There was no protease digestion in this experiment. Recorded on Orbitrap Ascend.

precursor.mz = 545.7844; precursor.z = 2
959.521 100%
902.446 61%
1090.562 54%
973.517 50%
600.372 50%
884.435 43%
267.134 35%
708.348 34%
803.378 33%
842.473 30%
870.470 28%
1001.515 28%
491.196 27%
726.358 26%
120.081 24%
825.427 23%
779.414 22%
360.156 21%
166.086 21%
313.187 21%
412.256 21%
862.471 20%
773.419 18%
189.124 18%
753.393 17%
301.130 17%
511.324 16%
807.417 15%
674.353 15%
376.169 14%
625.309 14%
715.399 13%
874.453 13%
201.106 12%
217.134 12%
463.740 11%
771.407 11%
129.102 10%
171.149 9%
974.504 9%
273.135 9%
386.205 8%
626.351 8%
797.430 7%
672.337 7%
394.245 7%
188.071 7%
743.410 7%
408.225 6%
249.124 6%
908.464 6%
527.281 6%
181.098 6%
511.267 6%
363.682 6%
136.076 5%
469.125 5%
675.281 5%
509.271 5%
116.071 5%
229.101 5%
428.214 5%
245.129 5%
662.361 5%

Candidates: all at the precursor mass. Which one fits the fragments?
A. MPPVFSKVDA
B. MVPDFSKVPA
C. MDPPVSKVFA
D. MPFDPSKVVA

Selected: D, MPFDPSKVVA. Ion types: b and y; matched: 4 for A, 2 for B, 2 for C and 12 for D.

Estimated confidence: 99%
Assignments: 189.124 = y2; 600.372 = y6; 715.399 = y7; 862.471 = y8; 959.521 = y9; 229.101 = b2; 376.169 = b3; 491.196 = b4; 675.281 = b6; 803.378 = b7; 902.446 = b8; 1001.515 = b9; 884.435 = b8-H2O; 201.106 = a2; 874.453 = a8; 973.517 = a9; 1090.562 = p; 313.187 = internal PSK; 360.156 = internal PFD; 412.256 = internal PSKV; 428.214 = internal DPSK; 511.324 = internal PSKVV; 672.337 = internal PFDPSK; 120.081 = imm F
Further peaks fit a co-eluting peptide: HYPLNTVTF, charge 2, m/z 546.28; its peaks: 166.086 = y1; 267.134 = y2; 301.130 = b2; 511.267 = b4; 625.309 = b5; 726.358 = b6; 825.427 = b7